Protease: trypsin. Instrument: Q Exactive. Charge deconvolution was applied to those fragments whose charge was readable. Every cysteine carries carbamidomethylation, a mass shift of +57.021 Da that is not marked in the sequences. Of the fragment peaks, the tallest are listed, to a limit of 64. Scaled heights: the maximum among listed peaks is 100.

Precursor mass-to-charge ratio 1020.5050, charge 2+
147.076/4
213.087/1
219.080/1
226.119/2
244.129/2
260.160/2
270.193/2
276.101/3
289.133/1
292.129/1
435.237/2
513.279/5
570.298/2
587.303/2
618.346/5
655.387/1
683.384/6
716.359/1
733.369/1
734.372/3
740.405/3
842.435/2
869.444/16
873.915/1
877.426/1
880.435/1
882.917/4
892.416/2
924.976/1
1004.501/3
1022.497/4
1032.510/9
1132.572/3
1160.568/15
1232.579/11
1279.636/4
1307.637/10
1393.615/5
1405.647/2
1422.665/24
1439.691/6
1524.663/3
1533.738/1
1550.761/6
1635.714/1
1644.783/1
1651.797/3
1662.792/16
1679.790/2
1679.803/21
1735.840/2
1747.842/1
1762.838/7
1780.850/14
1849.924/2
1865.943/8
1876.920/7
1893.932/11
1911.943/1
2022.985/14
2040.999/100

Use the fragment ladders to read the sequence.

The precursor sits at m/z 1020.5050 with charge 2+, so the neutral mass is 2038.995 Da.

For the y series, read from the C-terminus and start from water plus a proton (19.018):
y1 147.076: +128.058 = Q
y2 260.160: +113.084 = L/I
y ion 618.346: +358.186 = unidentified residues
y ion 733.369: +115.023 = D
y ion 880.435: +147.066 = F
From the last y ion to the intact peptide (MH+): 1159.57 = unidentified residues

With a proton (1.007) as the starting point, the b ladder from the N-terminus reads:
b2 270.193: +269.186 = possibly L/I + R (order not shown)
b ion 513.279: +243.086 = possibly D + Q, or E + N, or G + W (order not shown)
b ion 570.298: +57.019 = G
b ion 683.384: +113.086 = L/I
b ion 740.405: +57.021 = G
b ion 869.444: +129.039 = E
b ion 1032.510: +163.066 = Y
b ion 1160.568: +128.058 = Q
b ion 1307.637: +147.069 = F
b ion 1422.665: +115.028 = D
b ion 1550.761: +128.096 = K
b ion 1679.803: +129.042 = E
b ion 1780.850: +101.047 = T
b ion 1893.932: +113.082 = L/I
End of the b ladder to MH+ - H2O: 128.06 = Q

So far the sequence reads <gap 269.186><gap 243.086>GLGEYQFDKETLQ, with masses in place of the unread parts. L stands for leucine or isoleucine, which have the same mass.

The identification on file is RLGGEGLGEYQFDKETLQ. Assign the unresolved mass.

RL weighs 269.185, for the gap of 269.186.
GGE weighs 243.086, for the gap of 243.086.
Calculated mass 2038.996 Da; observed 2038.995 Da.

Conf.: 0.99
Peak identities: y(1) = 147.076 | int. DK = 244.129 | y(2) = 260.160 | b(2) = 270.193 | int. YQ = 292.129 | b(5) = 513.279 | b(6) = 570.298 | y(5) = 618.346 | a(7) = 655.387 | b(7) = 683.384 | y(6) = 733.369 | b(8) = 740.405 | b(9) = 869.444 | y(7) = 880.435 | b(10) = 1032.510 | a(11) = 1132.572 | b(11) = 1160.568 | a(12) = 1279.636 | b(12) = 1307.637 | b(13)-NH3 = 1405.647 | b(13) = 1422.665 | b(14)-NH3 = 1533.738 | b(14) = 1550.761 | a(15) = 1651.797 | b(15) = 1679.803 | b(16)-H2O = 1762.838 | b(16) = 1780.850 | a(17) = 1865.943 | b(17)-NH3 = 1876.920 | b(17) = 1893.932